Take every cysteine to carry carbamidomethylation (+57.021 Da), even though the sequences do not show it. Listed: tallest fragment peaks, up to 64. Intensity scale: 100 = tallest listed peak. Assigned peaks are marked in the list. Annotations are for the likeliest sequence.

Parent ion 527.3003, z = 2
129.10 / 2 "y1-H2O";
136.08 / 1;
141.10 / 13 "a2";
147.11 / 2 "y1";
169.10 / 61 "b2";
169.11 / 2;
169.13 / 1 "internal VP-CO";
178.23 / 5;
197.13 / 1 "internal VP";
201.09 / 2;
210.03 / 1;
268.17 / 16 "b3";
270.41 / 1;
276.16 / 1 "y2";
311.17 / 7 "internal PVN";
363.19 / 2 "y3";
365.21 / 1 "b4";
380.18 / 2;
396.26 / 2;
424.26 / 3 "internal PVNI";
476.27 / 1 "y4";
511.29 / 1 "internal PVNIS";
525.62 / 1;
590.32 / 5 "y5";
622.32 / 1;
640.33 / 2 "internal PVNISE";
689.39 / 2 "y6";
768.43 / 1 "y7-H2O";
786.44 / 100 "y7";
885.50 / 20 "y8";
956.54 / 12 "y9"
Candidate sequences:
1. PAVPVNISEK - confident
Modified residues: none | Formula: C47H80N12O15 | Monoisotopic mass: 1052.5866 Da | Precursor mass error: -0.5 ppm | Share of listed intensity explained: 94% | Bonds covered: 9 of 9 | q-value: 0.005 | Protein: Lymphokine-activated killer T-cell-originated protein kinase (LOC113508814, A0A7E5X5J1) | Location: 272-281 | Stretches of unproven order: none

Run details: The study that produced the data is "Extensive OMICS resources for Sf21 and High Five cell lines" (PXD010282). The study's record names Spodoptera frugiperda and Trichoplusia ni. The sample: strain: High Five; material: cells; extract: tryptic peptides, high pH reversed-phase prefractionated; method: MaxQuant Andromeda peak list, HCD FTMS. Digestion of the proteins employed trypsin. Note that fragments of known charge are reported as if singly charged.